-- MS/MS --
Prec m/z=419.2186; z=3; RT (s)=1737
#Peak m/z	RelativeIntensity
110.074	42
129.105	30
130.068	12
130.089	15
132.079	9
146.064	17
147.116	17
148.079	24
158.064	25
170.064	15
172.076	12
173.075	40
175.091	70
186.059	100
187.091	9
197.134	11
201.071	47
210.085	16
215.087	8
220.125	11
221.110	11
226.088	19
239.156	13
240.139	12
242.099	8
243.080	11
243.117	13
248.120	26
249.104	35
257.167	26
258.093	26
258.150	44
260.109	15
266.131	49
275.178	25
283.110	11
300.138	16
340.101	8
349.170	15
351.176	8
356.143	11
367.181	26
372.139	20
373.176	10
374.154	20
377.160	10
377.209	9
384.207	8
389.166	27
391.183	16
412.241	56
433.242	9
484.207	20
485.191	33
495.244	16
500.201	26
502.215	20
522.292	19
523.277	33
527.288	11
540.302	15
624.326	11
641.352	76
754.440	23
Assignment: (+42.01)-HGHQLTQHQK
Match confidence: 60%
Annotated peaks:
ion	m/z
imm. H	110.074
b3-H2O	356.143
b3	374.154
b4-H2O	484.207
b4-NH3	485.191
b4	502.215

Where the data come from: Origin (species): Homo sapiens. Fragmentation was done with HCD.